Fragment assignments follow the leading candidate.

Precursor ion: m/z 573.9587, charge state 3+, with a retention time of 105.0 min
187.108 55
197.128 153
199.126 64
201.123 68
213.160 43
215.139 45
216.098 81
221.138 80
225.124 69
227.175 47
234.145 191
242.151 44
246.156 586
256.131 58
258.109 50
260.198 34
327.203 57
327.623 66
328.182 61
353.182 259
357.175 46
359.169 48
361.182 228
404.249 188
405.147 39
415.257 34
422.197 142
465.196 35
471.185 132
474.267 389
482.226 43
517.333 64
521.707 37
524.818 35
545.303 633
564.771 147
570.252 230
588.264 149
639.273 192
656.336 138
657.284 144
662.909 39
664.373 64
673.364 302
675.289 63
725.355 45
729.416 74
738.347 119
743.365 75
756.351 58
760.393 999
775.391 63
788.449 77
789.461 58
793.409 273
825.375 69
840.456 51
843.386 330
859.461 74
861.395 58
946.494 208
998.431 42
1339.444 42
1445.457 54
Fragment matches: y2 +AR at 246.156, y3 +D at 361.182, y4 +L at 474.267, y5 +A at 545.303, y6 +Q at 673.364, y7 +S at 760.393, y8 +V at 859.461, y9 +S at 946.494, b6 at 588.264, b7 +S at 675.289, b9 +VS at 861.395, y6-NH3 at 656.336, y6-H2O 2+ at 328.182, y7-NH3 at 743.365, b5-H2O at 471.185, b6-H2O at 570.252, b7-H2O at 657.284, b8-H2O at 756.351, b9-H2O at 843.386, internal VS at 187.108, internal TV at 201.123, internal SQ at 216.098
Best match: N(deam)GSQTVSVSVSQALDAR
Estimated probability: 98%
Modified residues: deamidation on N1 | Molecular formula: C69H118N22O29 | Mass error: +6.3 ppm | Bond coverage: 10 of 16 | From protein: Dual E2 ubiquitin-conjugating enzyme/E3 ubiquitin-protein ligase BIRC6 (BIRC6, Q9NR09) | Protein positions: 2554-2570 | Organism: Homo sapiens

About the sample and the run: Organism of origin: Homo sapiens. Experimental condition: run type: fraction series; material: cell lysate tryptic digest; method: 2D SCX-RP UHPLC-MS/MS, long gradients; fraction: SCX 5 mM salt step. Digestion of the proteins employed trypsin. Fragmentation was done with HCD.